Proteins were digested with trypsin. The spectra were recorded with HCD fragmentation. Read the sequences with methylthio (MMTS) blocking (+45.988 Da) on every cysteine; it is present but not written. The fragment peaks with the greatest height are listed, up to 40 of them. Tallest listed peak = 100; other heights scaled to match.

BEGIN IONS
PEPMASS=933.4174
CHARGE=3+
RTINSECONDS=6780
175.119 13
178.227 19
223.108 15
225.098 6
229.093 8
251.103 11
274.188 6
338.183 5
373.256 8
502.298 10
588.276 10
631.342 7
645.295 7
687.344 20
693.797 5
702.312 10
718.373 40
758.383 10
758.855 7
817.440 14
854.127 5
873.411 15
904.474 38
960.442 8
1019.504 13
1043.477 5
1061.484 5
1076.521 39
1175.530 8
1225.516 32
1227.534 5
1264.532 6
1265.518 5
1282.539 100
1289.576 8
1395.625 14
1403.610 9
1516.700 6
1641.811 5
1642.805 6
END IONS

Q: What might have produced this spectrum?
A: SYVTHVADSTNNNLGCGDSVSEEVVR (99%)

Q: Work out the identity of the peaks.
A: 175.119 (y1); 274.188 (y2); 373.256 (y3); 502.298 (y4); 631.342 (y5); 718.373 (y6); 817.440 (y7); 904.474 (y8); 1019.504 (y9); 1076.521 (y10); 1225.516 (y11); 1282.539 (y12); 1395.625 (y13); 251.103 (b2); 588.276 (b5); 687.344 (b6); 758.383 (b7); 873.411 (b8); 960.442 (b9); 1061.484 (b10); 1175.530 (b11); 1289.576 (b12); 645.295 (b12(2+)); 1403.610 (b13); 702.312 (b13(2+)); 1516.700 (b14); 758.855 (b14(2+)); 1264.532 (y12-H2O); 1265.518 (y12-NH3); 1043.477 (b10-H2O); 693.797 (b13-NH3(2+)); 223.108 (a2); 229.093 (int NN); 338.183 (int VTH)

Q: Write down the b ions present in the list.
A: b2, b5, b6, b7, b8, b9, b10, b11, b12, b13 and b14.

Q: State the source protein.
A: Probable helicase senataxin (Setx, A2AKX3), residues 1097 to 1122.

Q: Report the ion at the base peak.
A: The peak at m/z 1282.539 comes from y12, that is, the last 12 residues (GCGDSVSEEVVR), charge 1+.

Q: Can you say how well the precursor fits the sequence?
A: From the calculated m/z, 933.4167, an error of +0.7 ppm follows.